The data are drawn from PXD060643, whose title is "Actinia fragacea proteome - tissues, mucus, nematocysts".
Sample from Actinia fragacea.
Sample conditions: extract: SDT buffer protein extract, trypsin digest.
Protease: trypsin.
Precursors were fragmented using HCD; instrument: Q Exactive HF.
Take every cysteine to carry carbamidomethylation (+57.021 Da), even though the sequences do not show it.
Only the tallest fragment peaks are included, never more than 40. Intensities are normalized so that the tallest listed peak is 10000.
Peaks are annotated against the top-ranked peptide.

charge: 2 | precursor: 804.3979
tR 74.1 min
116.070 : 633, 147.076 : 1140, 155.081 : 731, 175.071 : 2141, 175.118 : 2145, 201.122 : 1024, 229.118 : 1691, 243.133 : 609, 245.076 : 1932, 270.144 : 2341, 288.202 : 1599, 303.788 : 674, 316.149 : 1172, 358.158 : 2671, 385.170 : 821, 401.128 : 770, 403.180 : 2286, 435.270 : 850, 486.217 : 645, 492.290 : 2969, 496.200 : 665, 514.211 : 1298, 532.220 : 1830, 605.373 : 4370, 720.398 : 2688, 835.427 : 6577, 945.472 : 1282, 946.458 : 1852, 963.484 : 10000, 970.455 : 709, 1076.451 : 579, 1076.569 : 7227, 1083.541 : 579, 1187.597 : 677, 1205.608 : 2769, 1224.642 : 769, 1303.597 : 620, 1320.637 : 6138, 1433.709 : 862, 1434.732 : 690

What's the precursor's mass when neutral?
M = (m/z − 1.00728) × 2 = 1606.781 Da.

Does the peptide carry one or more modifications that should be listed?
No reportable modification.

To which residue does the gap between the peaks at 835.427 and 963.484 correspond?
A gap of 128.057 fits glutamine (Q), residue mass 128.059.

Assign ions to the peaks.
  175.118 y1
  288.202 y2
  435.270 y3
  492.290 y4
  605.373 y5
  720.398 y6
  835.427 y7
  963.484 y8
  1076.569 y9
  1205.608 y10
  1320.637 y11
  1433.709 y12
  175.071 b2
  403.180 b4
  532.220 b5
  945.472 y8-H2O
  946.458 y8-NH3
  1187.597 y10-H2O
  270.144 b3-H2O
  385.170 b4-H2O
  514.211 b5-H2O
  147.076 a2
  201.122 internal SL
  229.118 internal LD
  243.133 internal EL
  245.076 internal DE
  316.149 internal SLD
  358.158 internal LDE
  486.217 internal DELQ

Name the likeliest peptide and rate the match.
SSLDELQDDLGFLR (confidence 0.99)

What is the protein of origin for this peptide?
Prefoldin subunit 3 (LOC116286305, A0A6P8H7D5, Actinia tenebrosa), residues 160 to 173.

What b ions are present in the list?
b2, b4 and b5.